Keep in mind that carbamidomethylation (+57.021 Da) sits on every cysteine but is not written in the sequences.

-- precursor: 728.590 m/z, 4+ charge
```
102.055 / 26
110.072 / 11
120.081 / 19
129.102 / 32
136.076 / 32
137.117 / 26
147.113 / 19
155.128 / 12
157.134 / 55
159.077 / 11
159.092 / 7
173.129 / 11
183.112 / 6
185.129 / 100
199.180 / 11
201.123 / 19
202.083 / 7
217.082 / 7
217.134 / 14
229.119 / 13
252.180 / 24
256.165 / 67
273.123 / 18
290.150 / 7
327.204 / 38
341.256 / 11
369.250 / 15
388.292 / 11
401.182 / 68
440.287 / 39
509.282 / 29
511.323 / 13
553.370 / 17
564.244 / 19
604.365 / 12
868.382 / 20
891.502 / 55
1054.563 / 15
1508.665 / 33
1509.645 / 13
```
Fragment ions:
mz,ion
147.113,y1 +K
185.129,b2 +LA
256.165,b3 +A
369.250,b4 +L
440.287,b5 +A
553.370,b6 +L
129.102,y1-H2O
157.134,a2
341.256,a4
327.204,internal AALA
102.055,E immonium
Candidate: LAALALASSENSSSTPEECEEM[+15.9949]SEKPK
ID confidence: 60%
Other possibilities: none
Measured neutral mass: 2910.331 Da

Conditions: Sample source (organism): Homo sapiens. The digest was prepared with trypsin. Peptides were fragmented with HCD.